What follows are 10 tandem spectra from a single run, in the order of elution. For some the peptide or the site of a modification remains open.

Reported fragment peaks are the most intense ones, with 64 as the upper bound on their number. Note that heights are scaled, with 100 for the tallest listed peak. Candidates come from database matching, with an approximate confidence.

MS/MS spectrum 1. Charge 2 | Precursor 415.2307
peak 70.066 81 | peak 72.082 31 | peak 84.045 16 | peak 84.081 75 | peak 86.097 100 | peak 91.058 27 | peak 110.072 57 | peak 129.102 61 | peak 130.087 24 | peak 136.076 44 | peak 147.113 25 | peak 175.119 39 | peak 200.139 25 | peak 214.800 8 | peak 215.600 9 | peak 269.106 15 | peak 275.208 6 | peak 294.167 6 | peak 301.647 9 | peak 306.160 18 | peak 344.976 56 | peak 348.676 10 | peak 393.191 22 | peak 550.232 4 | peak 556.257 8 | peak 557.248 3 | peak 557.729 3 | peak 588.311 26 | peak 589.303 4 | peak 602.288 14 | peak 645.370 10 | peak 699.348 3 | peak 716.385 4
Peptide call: no peptide assigned

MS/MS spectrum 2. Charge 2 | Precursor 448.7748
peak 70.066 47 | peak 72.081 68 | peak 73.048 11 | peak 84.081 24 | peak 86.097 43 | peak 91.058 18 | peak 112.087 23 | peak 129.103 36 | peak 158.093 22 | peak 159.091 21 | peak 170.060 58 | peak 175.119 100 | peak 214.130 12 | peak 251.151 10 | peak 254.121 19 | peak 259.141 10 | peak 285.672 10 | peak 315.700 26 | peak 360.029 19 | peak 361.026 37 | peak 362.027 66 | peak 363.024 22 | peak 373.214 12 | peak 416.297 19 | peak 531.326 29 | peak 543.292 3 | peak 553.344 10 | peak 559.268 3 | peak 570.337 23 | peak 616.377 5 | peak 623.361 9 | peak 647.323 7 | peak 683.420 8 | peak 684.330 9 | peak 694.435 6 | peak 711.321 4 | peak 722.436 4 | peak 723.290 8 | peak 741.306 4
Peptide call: GRLPAGAVR (low)
Labelled peaks: immonium P at 70.07; immonium V at 72.08; immonium L/I at 86.10; immonium R-NH3 at 112.09; y1-NH3 at 158.09; y1 at 175.12; b2 at 214.13; y6^2+ at 285.67; y6 at 570.34; b7 at 623.36; y7 at 683.42; a8 at 694.44; b8 at 722.44

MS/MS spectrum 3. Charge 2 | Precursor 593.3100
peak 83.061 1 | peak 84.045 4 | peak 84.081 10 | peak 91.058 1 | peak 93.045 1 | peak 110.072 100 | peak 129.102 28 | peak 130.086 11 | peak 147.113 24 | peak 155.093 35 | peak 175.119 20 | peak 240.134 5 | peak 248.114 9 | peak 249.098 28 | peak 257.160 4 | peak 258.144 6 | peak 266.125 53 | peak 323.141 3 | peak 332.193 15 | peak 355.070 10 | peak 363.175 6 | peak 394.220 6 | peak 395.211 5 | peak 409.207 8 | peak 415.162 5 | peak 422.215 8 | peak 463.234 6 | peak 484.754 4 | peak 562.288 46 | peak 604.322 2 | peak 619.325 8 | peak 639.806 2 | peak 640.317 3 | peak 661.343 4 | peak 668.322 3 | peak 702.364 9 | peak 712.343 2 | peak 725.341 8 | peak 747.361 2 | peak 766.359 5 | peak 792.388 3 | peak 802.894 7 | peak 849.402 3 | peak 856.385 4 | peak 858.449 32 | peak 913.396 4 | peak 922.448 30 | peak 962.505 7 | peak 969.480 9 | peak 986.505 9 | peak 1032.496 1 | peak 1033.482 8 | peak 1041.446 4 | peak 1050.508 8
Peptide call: none found

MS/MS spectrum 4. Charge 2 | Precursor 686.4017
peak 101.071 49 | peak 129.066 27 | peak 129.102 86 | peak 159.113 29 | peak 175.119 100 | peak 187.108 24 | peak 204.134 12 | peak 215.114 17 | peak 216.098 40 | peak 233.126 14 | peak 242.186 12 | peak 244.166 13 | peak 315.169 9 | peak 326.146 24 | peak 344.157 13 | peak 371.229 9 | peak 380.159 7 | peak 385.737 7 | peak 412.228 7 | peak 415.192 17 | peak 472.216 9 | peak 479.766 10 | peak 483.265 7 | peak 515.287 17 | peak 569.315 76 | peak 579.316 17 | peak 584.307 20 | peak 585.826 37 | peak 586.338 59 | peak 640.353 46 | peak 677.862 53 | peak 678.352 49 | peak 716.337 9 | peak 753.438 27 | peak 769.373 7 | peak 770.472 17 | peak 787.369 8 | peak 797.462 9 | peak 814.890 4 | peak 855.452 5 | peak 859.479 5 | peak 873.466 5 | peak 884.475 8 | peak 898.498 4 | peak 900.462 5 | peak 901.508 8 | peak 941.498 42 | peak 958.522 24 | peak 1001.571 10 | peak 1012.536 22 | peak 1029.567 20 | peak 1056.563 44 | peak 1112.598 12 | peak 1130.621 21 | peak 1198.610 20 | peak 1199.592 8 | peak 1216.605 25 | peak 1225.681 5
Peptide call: KLEQQQKTIQK (very low) or LKETQLRNELK (very low)
Different peptides fit this precursor.
Labelled peaks under the best match: immonium Q at 101.07; y1-H2O at 129.10; b2 at 242.19; b3 at 371.23; y8 at 1001.57; y9-H2O at 1112.60; y9 at 1130.62; b10 at 1225.68

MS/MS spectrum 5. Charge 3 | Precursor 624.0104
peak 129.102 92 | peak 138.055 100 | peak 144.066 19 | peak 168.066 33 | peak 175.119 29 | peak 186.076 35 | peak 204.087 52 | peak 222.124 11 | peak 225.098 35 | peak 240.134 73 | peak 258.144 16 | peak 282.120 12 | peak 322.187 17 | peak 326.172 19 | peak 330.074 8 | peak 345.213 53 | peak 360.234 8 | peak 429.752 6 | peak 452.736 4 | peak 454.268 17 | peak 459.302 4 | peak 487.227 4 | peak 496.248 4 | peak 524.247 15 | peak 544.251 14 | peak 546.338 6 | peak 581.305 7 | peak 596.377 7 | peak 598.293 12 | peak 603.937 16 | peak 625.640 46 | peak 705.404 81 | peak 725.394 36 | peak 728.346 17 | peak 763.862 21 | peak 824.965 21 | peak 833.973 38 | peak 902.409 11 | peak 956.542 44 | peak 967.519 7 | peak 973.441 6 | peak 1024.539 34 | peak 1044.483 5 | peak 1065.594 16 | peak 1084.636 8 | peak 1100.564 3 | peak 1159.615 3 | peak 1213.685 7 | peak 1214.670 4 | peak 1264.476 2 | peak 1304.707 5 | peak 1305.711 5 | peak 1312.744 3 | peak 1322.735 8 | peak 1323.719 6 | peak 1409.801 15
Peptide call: no confident match

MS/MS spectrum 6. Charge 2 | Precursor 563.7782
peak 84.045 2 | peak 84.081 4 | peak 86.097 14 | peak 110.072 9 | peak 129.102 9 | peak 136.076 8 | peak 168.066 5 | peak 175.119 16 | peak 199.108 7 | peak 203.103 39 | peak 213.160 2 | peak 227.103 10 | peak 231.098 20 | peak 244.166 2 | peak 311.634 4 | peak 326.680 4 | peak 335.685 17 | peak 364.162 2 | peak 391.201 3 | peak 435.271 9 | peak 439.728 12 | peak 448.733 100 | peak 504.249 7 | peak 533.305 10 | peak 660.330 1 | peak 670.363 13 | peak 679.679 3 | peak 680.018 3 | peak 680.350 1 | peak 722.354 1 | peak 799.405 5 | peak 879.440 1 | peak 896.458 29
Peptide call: ETPQNGIDPR (very low)
Labelled peaks: immonium E-H2O at 84.05; immonium L/I at 86.10; y1 at 175.12; int(TP) at 199.11; a2 at 203.10; b2 at 231.10; y7-H2O^2+ at 391.20; y8-H2O^2+ at 439.73; y8^2+ at 448.73; b7-H2O at 722.35; y7 at 799.41; y8-NH3 at 879.44; y8 at 896.46

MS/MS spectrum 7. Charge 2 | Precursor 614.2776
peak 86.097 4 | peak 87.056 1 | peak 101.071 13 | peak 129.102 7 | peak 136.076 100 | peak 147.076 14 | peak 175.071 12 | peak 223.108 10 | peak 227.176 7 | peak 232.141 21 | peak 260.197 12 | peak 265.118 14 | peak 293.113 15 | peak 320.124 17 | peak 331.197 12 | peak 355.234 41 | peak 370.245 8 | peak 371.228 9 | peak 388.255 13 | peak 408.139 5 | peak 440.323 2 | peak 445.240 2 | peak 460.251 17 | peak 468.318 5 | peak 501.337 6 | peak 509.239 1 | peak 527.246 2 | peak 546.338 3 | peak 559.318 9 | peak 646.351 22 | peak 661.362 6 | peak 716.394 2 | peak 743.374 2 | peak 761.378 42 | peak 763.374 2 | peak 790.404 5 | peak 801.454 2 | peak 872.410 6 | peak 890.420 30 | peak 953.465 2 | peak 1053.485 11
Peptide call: none found

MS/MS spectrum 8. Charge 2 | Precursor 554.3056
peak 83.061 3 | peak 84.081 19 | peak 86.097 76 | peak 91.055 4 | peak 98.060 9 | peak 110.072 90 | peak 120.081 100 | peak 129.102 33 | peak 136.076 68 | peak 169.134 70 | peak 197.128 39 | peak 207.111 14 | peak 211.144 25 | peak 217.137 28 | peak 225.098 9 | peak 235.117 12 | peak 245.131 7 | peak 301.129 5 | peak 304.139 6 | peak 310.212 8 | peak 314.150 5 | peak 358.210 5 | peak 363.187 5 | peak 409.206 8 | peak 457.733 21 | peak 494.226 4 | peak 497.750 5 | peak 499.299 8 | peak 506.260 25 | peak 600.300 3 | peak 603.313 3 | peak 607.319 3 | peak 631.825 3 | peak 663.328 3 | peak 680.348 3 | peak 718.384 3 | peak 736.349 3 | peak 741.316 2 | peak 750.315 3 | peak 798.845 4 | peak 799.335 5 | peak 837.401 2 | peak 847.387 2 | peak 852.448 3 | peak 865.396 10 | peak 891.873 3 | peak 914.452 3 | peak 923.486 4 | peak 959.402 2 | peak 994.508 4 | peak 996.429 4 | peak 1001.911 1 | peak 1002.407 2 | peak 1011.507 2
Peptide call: unknown

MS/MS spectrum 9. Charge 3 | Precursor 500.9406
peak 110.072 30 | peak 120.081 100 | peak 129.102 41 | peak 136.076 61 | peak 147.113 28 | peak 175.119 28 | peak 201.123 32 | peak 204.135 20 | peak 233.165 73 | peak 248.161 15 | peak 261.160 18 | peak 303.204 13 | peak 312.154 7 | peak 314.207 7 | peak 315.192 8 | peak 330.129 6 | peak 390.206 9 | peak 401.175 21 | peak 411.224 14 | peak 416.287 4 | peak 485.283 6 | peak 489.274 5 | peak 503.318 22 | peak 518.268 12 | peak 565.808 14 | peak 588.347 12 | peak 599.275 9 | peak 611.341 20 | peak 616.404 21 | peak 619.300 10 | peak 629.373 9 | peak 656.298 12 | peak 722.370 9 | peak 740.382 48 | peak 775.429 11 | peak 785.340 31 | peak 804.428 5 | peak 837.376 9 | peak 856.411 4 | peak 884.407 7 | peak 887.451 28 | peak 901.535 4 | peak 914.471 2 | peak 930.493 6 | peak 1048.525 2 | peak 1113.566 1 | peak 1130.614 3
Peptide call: unassigned
Part of the spectrum fits: RDEPTGEVLSLVGK/3 at m/z 500.61, with y1 at 147.11; y2 at 204.14; y3 at 303.20; b3 at 401.18; y4 at 416.29; y5 at 503.32; b5 at 599.28; y6 at 616.40; b6 at 656.30; b7 at 785.34; b8 at 884.41; y9 at 901.54

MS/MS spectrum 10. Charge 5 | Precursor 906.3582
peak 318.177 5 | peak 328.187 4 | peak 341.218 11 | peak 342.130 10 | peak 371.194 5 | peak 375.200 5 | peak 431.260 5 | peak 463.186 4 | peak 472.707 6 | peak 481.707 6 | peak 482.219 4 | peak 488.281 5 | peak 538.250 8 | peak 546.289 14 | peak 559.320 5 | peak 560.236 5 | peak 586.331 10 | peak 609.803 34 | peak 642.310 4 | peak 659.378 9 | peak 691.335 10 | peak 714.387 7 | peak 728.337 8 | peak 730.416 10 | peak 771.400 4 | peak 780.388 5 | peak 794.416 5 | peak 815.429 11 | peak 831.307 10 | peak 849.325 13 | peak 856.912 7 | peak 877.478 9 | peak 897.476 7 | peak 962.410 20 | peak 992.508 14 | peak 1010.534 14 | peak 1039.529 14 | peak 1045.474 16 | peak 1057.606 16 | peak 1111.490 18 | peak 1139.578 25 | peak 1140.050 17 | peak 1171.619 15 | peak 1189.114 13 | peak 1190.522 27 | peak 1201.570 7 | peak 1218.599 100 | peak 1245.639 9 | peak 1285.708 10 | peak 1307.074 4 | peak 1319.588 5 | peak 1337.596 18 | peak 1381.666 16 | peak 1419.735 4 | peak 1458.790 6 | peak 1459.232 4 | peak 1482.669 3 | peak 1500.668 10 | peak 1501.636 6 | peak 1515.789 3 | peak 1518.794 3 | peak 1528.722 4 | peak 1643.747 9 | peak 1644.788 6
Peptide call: no reliable match

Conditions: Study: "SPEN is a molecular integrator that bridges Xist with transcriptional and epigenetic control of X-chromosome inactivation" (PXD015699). The sample originates from Mus musculus. Sample details: material: nuclear extract; extract: GFP-trap immunoprecipitate. The peptides result from digestion with trypsin. Acquisition: HCD on Q Exactive HF-X.